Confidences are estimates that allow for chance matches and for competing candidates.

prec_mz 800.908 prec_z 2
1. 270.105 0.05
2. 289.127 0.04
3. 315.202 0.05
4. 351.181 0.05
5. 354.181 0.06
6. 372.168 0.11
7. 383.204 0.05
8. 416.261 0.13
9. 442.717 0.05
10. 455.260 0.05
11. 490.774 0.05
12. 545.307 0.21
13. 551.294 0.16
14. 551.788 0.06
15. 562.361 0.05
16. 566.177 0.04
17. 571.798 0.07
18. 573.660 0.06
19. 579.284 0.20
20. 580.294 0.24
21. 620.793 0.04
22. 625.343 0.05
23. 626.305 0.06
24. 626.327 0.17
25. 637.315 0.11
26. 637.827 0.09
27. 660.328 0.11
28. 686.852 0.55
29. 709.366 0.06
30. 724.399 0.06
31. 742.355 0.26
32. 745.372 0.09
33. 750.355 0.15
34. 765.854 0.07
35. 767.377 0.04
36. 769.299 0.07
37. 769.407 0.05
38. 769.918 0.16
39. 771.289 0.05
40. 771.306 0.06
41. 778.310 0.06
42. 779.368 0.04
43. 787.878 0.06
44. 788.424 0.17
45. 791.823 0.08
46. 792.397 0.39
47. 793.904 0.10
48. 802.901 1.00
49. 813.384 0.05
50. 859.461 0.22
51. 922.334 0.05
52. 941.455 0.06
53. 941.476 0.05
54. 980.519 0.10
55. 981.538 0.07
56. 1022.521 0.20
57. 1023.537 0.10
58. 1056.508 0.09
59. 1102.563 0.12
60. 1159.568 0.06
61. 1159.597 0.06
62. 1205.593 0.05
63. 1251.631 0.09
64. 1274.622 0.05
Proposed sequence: IDVNHYAKDEVAAR (high)
PTMs: none; Share of listed intensity explained: 45%; From protein: Spectrin alpha chain, non-erythrocytic 1 (SPTAN1, Q13813); Position in protein: 639-652; Stretches of unproven order: I1-D2, V11-R14
Fragment assignments:
| m/z | ion |
|---|---|
| 372.168 | HYA internal |
| 416.261 | y4 |
| 545.307 | y5 |
| 551.294 | a5 |
| 579.284 | b5 |
| 580.294 | y10++ |
| 637.315 | y11++ |
| 660.328 | y6 |
| 686.852 | y12++ |
| 742.355 | b6 |
| 788.424 | y7 |
| 792.397 | parent-NH3++ |
| 813.384 | b7 |
| 859.461 | y8 |
| 941.476 | b8 |
| 1022.521 | y9 |
| 1056.508 | b9 |
| 1159.597 | y10 |

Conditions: The sample was taken from Homo sapiens. Conditions of this sample: material: cerebral cortex; clinical group: Alzheimer disease; extract: sarkosyl-insoluble fraction. Peptides were produced with trypsin as the protease. What were the spectra measured on? timsTOF Pro.